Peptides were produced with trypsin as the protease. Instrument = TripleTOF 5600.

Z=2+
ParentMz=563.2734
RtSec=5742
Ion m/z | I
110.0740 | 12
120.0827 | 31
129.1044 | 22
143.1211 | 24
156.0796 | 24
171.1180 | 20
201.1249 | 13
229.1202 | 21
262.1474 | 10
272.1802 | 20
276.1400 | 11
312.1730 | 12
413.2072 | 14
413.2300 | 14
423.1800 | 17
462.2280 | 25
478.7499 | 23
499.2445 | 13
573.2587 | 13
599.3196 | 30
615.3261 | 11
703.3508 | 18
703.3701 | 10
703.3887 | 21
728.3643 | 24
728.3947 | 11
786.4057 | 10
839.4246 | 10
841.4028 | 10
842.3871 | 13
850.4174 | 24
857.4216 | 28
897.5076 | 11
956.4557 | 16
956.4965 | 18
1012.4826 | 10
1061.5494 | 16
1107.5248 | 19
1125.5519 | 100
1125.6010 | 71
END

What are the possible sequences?
1. AGFM(ox)LQEADK (99%)

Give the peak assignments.
120.0827 = immonium F, 129.1044 = y1-H2O+, 262.1474 = y2+, 276.1400 = b3+, 423.1800 = b4+, 462.2280 = y4+, 499.2445 = y8++, 573.2587 = y5-NH3+, 703.3701 = y6+, 786.4057 = y7-CH4SO+, 850.4174 = y7+, 1125.5519 = precursor+

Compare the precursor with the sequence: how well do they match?
Error in ppm: +13.3 (calculated m/z 563.2659).

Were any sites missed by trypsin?
None present.